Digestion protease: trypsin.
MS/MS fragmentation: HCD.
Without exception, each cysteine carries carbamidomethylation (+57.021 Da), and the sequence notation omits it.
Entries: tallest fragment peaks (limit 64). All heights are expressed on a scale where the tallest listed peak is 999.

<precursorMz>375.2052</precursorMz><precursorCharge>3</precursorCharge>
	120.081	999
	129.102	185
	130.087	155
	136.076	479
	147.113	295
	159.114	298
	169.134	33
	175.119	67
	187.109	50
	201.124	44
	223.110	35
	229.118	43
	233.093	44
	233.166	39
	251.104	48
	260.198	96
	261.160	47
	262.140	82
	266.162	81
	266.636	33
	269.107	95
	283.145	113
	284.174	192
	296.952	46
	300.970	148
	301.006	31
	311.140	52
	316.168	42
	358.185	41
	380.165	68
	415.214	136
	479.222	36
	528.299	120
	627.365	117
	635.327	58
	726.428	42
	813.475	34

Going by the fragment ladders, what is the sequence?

The precursor ion at m/z 375.2052 carries charge 3+, so its neutral mass is 1122.594 Da.

y ladder, read from the C-terminal end, beginning with water plus a proton (19.018):
y1 147.113: +128.095 = K
y2 284.174: +137.061 = H
y3 415.214: +131.040 = M
y4 528.299: +113.085 = L/I
y5 627.365: +99.066 = V
y6 726.428: +99.063 = V
y7 813.475: +87.047 = S
Last y -> MH+ (whole peptide): 310.13 = a gap that could be F + Y

That gives <gap 310.13>SVVLMHK; these steps do not settle the rest. Each L may be isoleucine.

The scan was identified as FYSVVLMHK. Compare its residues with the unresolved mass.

Gap 310.13 -> FY (310.132)
Total: 1122.590 Da calculated, 1122.594 Da from the precursor.

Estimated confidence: 0.99
Ion assignments:
120.081 → Imm-F
129.102 → y1-H2O
130.087 → y1-NH3
136.076 → Imm-Y
147.113 → y1
159.114 → int(SV-CO)
187.109 → int(SV)
223.110 → int(YS-CO)
233.093 → int(YS-H2O)
251.104 → int(YS)
266.162 → y2-H2O
269.107 → int(MH)
283.145 → a2
284.174 → y2
311.140 → b2
380.165 → b3-H2O
415.214 → y3
479.222 → b4-H2O
528.299 → y4
627.365 → y5
726.428 → y6
813.475 → y7